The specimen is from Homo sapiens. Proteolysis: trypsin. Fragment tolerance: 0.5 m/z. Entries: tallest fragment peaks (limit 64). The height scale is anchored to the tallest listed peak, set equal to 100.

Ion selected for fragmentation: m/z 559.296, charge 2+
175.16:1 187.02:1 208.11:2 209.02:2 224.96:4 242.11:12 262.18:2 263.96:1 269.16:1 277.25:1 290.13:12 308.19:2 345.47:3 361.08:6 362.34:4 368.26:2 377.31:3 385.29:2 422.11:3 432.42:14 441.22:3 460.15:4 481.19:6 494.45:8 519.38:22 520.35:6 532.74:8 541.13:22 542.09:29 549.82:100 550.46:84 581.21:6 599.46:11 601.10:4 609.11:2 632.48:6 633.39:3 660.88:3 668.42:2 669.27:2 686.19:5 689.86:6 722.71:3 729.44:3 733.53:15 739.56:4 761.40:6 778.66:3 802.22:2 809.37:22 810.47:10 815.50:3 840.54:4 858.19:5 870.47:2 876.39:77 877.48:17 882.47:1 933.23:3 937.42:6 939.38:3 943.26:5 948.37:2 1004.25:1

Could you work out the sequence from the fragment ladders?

Charge 2+ and m/z 559.296 put the neutral mass of the precursor at 1116.577 Da.

Starting from water plus a proton (19.018), the y series reads from the C-terminus:
y1 175.16: +156.14 = R
y2 290.13: +114.97 = D
y3 361.08: +70.95 = A
y4 432.42: +71.34 = A
y5 519.38: +86.96 = S
y6 632.48: +113.10 = L/I
y7 733.53: +101.05 = T
y ion 876.39: +142.86 = an unassigned stretch
Step from the last y ion to MH+: 241.19 = a gap that fits K/Q + L/I (order open)

Reading the b ions from the N-terminus, with a proton (1.007) as the start:
b2 242.11: +241.10 = a gap that fits K/Q + L/I (order open)
b ion 385.29: +143.18 = an unassigned stretch
b ion 599.46: +214.17 = a gap that fits D + V, or L/I + T (order open)

Reading, N- to C-terminus: [gap 241.10][gap 143.18]TLSAADR (unresolved stretches are given as masses). L is written for L/I.

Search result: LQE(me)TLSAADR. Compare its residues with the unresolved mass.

241.10 = LQ (calculated 241.143)
143.18 = E(me) (calculated 143.058)
Its calculated mass is 1116.578 Da, and the precursor gives 1116.577.

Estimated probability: 90%
Assigned peaks: 549.82 -> prec-H2O^2; 876.39 -> y8; 519.38 -> y5; 877.48 -> y8+i; 733.53 -> y7; 432.42 -> y4; 290.13 -> y2; 242.11 -> b2; 599.46 -> b5; 520.35 -> y5+i; 361.08 -> y3; 632.48 -> y6; 739.56 -> b7-H2O; 729.44 -> a7; 633.39 -> y6+i; 668.42 -> b6-H2O; 385.29 -> b3; 368.26 -> b3-NH3; 175.16 -> y1